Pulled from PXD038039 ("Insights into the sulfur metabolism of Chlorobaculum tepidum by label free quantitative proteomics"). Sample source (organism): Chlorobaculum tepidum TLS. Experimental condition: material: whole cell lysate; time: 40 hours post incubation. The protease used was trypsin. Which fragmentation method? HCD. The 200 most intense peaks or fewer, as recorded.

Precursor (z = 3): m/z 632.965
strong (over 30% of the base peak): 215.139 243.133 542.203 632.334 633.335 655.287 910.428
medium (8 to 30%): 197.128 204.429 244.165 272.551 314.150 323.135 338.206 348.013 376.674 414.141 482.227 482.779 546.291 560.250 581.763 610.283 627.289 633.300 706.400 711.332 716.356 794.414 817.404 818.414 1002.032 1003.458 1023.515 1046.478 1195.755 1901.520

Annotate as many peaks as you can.
y2 (244.165), y6 (716.356), y7 (817.404), y9 (1046.478), b3 (414.141), b4 (542.203), b5 (655.287), b6^2 (376.674), parent-NH3^3 (627.289), y7 iso1 (818.414)

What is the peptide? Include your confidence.
M(ox)EHQIPVNDTSQEQPK (confidence 99%)
Another precursor seems to contribute: EIIAQTGATSM(ox)K [z=2] - b2 (243.133), y4 (482.227), y6 (610.283), y7 (711.332), y9 (910.428), y10 (1023.515)